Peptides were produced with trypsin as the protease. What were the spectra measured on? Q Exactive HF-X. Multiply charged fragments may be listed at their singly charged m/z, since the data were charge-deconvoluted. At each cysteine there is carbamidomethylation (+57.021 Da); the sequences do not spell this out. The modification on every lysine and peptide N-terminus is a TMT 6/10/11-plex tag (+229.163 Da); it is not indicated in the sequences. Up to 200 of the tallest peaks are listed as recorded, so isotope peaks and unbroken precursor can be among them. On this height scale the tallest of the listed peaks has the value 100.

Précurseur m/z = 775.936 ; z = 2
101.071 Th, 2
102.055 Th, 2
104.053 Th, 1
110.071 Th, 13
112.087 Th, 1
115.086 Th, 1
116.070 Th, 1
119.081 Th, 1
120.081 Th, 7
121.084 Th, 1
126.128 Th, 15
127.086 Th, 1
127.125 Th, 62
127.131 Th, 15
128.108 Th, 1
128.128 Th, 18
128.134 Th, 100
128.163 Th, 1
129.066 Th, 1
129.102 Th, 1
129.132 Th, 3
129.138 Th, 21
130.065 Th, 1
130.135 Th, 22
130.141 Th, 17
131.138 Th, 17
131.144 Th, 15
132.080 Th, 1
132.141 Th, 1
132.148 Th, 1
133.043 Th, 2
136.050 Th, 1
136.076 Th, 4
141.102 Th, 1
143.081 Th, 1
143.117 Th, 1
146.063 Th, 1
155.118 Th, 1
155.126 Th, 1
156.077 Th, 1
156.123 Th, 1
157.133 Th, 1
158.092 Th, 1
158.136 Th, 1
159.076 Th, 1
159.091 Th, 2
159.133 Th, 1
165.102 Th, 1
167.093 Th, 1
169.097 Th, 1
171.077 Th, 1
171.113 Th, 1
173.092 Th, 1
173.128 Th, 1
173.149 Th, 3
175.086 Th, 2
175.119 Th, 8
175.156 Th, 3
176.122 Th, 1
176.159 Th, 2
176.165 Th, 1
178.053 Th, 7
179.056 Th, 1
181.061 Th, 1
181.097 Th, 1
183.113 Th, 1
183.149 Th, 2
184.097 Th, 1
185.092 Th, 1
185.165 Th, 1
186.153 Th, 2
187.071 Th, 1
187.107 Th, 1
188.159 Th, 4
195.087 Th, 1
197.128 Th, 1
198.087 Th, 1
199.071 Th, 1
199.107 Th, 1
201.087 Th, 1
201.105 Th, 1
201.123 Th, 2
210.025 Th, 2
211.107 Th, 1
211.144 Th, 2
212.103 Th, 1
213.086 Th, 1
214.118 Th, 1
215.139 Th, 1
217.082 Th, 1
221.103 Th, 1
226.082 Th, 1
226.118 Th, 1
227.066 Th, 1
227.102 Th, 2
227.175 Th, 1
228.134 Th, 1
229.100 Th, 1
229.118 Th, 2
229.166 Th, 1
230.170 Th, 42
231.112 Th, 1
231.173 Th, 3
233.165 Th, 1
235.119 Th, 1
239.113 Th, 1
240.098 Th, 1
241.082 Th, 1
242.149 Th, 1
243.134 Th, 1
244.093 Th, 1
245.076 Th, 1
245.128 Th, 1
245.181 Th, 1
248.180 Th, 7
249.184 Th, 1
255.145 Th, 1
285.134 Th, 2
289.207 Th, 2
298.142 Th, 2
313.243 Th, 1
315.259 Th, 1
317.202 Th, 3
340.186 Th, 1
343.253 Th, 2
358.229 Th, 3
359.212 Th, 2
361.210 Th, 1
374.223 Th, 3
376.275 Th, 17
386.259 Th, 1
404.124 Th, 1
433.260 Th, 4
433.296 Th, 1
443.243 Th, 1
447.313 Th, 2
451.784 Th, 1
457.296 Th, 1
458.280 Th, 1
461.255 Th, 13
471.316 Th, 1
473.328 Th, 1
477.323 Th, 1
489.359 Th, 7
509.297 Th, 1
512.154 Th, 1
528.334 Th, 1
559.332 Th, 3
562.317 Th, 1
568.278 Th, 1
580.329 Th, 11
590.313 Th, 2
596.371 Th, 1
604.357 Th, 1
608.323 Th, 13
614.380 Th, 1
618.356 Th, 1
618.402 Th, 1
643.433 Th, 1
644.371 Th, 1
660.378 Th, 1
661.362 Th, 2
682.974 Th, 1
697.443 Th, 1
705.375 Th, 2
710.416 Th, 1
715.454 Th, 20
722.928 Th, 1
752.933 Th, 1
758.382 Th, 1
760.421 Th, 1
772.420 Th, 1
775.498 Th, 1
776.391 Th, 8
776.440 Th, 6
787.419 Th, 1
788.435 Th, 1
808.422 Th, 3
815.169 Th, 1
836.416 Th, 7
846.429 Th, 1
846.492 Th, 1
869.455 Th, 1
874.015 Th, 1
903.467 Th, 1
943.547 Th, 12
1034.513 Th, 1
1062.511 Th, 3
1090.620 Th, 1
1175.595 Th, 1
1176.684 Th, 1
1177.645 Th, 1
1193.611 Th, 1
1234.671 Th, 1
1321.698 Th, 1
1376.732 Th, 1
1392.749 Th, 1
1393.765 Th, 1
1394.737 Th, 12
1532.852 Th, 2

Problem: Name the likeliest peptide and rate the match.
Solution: {"SGSFPMPELK": 0.99}

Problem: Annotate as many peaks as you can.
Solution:
- 102.06: immonium E
- 104.05: immonium M
- 120.08: immonium F
- 121.08: immonium F 13C
- 126.13: reporter
- 127.13: reporter
- 127.13: reporter
- 128.13: reporter
- 128.13: reporter
- 129.13: reporter
- 129.14: reporter
- 130.14: reporter
- 130.14: reporter
- 131.14: reporter
- 131.14: reporter
- 132.14: reporter 13C
- 132.15: reporter 13C
- 199.11: internal PE-CO
- 201.11: internal PM-CO
- 215.14: internal EL-CO
- 227.10: internal PE
- 229.10: internal PM
- 230.17: cleaved tag
- 231.17: cleaved tag 13C
- 243.13: internal EL
- 245.13: internal FP
- 289.21: a1
- 317.20: b1
- 340.19: internal PEL
- 374.22: b2
- 376.28: y1
- 433.26: a3
- 443.24: b3-H2O
- 461.26: b3
- 489.36: y2
- 568.28: internal PMPEL
- 580.33: a4
- 590.31: b4-H2O
- 608.32: b4
- 618.40: y3
- 697.44: y4-H2O
- 705.38: b5
- 715.45: y4
- 808.42: a6
- 836.42: b6
- 846.49: y5
- 943.55: y6
- 1034.51: a8
- 1062.51: b8
- 1090.62: y7
- 1175.60: b9
- 1177.65: y8
- 1234.67: y9